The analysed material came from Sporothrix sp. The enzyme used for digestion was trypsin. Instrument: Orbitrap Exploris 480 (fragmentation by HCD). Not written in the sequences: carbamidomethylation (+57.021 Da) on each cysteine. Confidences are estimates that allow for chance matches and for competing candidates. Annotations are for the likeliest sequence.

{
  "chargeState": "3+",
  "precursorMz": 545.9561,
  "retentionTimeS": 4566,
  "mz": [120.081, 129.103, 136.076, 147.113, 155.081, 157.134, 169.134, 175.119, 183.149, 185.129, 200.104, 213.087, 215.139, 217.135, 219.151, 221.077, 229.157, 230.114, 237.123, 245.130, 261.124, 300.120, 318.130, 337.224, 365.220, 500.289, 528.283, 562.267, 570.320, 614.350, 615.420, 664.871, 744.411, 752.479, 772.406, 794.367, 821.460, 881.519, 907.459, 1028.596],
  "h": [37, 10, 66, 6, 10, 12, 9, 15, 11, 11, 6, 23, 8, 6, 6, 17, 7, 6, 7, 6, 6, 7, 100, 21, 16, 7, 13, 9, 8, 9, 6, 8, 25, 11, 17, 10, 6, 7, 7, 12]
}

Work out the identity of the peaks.
175.12 -> y1 +R | 615.42 -> y5 | 752.48 -> y6 +H | 881.52 -> y7 +E | 1028.60 -> y8 +F | 614.35 -> y10^2 +AQ | 664.87 -> y11^2 +T | 570.32 -> y9-NH3^2 | 120.08 -> imm. F | 136.08 -> imm. Y

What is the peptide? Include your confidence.
1. GSYTAQFEHTILLR (prob. 99%)

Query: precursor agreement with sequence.
The calculated value is m/z 545.9545, and the resulting error is +2.9 ppm.

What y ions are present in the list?
y1, y5, y6, y7, y8, y10 and y11.